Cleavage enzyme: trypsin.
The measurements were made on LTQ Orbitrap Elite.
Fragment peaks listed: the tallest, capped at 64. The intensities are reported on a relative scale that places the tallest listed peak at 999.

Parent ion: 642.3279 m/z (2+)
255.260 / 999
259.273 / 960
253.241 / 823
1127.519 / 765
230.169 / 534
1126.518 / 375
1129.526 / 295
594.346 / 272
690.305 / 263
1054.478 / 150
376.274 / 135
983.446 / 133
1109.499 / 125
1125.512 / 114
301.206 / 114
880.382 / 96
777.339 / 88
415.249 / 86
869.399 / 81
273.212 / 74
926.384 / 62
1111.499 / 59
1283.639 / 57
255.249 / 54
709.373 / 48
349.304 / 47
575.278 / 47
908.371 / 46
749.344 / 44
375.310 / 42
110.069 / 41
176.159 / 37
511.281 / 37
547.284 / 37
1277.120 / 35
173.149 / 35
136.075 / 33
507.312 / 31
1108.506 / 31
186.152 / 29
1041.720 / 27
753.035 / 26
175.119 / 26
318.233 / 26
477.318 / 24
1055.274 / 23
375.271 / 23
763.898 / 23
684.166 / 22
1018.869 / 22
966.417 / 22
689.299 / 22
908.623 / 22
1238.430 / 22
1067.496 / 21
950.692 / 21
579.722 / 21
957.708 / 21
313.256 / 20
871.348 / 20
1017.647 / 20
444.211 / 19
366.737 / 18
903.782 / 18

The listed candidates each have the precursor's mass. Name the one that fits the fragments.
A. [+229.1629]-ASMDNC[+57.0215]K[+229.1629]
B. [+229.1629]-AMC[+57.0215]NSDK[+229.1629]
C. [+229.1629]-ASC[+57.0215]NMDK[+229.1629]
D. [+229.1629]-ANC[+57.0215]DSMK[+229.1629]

Option D. Matched b and y ions stand at 4 for A, 4 for B, 4 for C and 12 for D.

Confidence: confident, 99%
Peak labels:
ion	m/z
y(1)	376.274
y(2)	507.312
y(3)	594.346
y(4)	709.373
y(5)	869.399
y(6)	983.446
b(1)	301.206
b(2)	415.249
b(3)	575.278
b(4)	690.305
b(5)	777.339
b(6)	908.371
y(6)-NH3	966.417
a(1)	273.212
a(3)	547.284
a(5)	749.344
a(6)	880.382
precursor	1283.639
intact tag	230.169